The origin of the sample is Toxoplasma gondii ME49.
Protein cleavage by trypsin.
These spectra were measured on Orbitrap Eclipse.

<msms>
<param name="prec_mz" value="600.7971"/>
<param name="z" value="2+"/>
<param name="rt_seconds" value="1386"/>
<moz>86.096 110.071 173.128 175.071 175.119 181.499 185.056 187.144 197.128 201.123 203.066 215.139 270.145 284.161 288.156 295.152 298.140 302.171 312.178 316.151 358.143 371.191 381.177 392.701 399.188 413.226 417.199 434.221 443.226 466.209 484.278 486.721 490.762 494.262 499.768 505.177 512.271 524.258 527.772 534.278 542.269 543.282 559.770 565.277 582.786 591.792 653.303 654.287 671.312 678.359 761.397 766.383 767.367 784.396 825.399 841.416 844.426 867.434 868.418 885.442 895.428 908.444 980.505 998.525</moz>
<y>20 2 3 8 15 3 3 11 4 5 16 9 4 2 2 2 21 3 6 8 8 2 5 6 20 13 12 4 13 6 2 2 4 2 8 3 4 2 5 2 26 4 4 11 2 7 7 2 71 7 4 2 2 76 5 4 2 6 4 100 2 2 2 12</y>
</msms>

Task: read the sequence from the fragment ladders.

The precursor, m/z 600.7971 with charge state 2+, has neutral mass 1199.580 Da.

Stepping through the y ions from the C-terminus, beginning from water plus a proton (19.018):
y1 175.119: +156.101 = R
y2 312.178: +137.059 = H
y3 413.226: +101.048 = T
y4 542.269: +129.043 = E
y5 671.312: +129.043 = E
y6 784.396: +113.084 = L/I
y7 885.442: +101.046 = T
y8 998.525: +113.083 = L/I
The last y ion falls 202.06 short of MH+, which corresponds to a gap (could be A + M, or D + S, in either order)

b ions read from the N-terminal end; the starting point is a proton (1.007):
b2 203.066: +202.059 = a gap (could be A + M, or D + S, in either order)
b3 316.151: +113.085 = L/I
b4 417.199: +101.048 = T

Combined: {202.059}LTLEETHR. These steps give only the mass of each gap. Leu and Ile weigh the same, so both are written L.

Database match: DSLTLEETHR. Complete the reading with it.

202.059 Da is DS, whose residues add up to 202.059.
The whole peptide comes to 1199.578 Da, against 1199.580 measured.

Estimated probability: 0.99
Marked peaks: imm L/I (86.096); imm H (110.071); int SL-CO (173.128); a2 (175.071); y1 (175.119); b2-H2O (185.056); int LT-CO (187.144); int LT-H2O (197.128); int SL (201.123); b2 (203.066); int LT (215.139); int SLT-H2O (284.161); a3 (288.156); y2-NH3 (295.152); b3-H2O (298.140); int SLT (302.171); y2 (312.178); b3 (316.151); y6 2+ (392.701); b4-H2O (399.188); y3 (413.226); b4 (417.199); y7-H2O 2+ (434.221); y7 2+ (443.226); y8-H2O 2+ (490.762); y8 2+ (499.768); b5-H2O (512.271); y4-H2O (524.258); y9-H2O 2+ (534.278); y4 (542.269); y9 2+ (543.282); precursor-H2O 2+ (591.792); y5-H2O (653.303); y5-NH3 (654.287); y5 (671.312); y6-H2O (766.383); y6-NH3 (767.367); y6 (784.396); y7-H2O (867.434); y7-NH3 (868.418); y7 (885.442); y8 (998.525)